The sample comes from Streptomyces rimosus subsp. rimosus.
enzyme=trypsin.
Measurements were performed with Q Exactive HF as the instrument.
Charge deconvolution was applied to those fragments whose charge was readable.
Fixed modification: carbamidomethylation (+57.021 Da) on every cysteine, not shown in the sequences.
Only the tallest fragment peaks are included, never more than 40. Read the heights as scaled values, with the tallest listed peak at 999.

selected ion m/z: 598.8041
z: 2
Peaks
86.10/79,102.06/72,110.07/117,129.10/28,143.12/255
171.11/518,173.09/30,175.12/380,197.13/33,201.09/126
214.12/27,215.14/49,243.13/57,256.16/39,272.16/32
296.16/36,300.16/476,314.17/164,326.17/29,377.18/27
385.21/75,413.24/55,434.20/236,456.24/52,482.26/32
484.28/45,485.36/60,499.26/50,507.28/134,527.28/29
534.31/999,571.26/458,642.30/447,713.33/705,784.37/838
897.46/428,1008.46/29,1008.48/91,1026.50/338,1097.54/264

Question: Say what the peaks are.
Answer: 175.12 y1, 377.18 y3, 434.20 y4, 571.26 y5, 642.30 y6, 713.33 y7, 784.37 y8, 897.46 y9, 1026.50 y10, 1097.54 y11, 171.11 b2, 300.16 b3, 413.24 b4, 484.28 b5, 1008.48 y10-H2O, 143.12 a2, 272.16 a3, 173.09 internal AE-CO, 201.09 internal AE, 214.12 internal AAA, 215.14 internal EL-CO, 243.13 internal EL, 296.16 internal AEL-H2O, 314.17 internal AEL, 385.21 internal AELA, 86.10 L/I immonium, 102.06 E immonium, 110.07 H immonium

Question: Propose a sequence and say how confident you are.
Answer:
* VAELAAAHGSDR, probability 0.99